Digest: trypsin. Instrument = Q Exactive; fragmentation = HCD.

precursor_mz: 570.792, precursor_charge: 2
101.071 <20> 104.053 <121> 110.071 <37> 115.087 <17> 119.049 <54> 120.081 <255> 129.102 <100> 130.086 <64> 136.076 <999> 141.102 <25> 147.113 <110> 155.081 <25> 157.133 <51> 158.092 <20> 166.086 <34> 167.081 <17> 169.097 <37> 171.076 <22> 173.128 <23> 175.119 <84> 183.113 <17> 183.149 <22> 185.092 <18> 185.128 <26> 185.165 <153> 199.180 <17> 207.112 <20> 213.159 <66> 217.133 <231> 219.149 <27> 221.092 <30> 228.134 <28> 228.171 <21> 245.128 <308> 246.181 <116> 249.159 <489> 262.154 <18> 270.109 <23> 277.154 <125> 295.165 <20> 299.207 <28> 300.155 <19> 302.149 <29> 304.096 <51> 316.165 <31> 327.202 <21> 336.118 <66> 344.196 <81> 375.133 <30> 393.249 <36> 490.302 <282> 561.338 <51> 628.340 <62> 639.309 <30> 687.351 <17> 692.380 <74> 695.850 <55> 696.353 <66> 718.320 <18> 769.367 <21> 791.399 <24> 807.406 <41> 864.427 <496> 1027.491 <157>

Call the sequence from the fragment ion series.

A neutral mass of 1139.569 Da follows from the precursor at m/z 570.792 with charge 2+.

y series, reading in from the C-terminus, initial value water plus a proton (19.018):
y1 147.113: +128.095 = K
y2 246.181: +99.068 = V
y3 393.249: +147.068 = F
y4 490.302: +97.053 = P
y5 561.338: +71.036 = A
y6 692.380: +131.042 = M
y7 807.406: +115.026 = D
y8 864.427: +57.021 = G
y9 1027.491: +163.064 = Y
Difference between MH+ and the last y ion: 113.09 = L/I

The sequence assigned to this spectrum is IYGDMAPFVK, and its computed mass is 1139.569 Da. The mass differences alone cannot distinguish L from I.

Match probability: 0.99
Interpreted peaks:
m/z 104.053: imm M
m/z 120.081: imm F
m/z 129.102: y1-H2O+
m/z 130.086: y1-NH3+
m/z 136.076: imm Y
m/z 141.102: int AP-CO
m/z 147.113: y1+
m/z 169.097: int AP
m/z 217.133: int PF-CO
m/z 221.092: int YG
m/z 228.171: y2-H2O+
m/z 245.128: int PF
m/z 246.181: y2+
m/z 249.159: a2+
m/z 277.154: b2+
m/z 304.096: int GDM
m/z 316.165: b3-H2O+
m/z 336.118: int YGD
m/z 344.196: int PFV
m/z 375.133: int GDMA
m/z 393.249: y3+
m/z 490.302: y4+
m/z 561.338: y5+
m/z 692.380: y6+
m/z 807.406: y7+
m/z 864.427: y8+
m/z 1027.491: y9+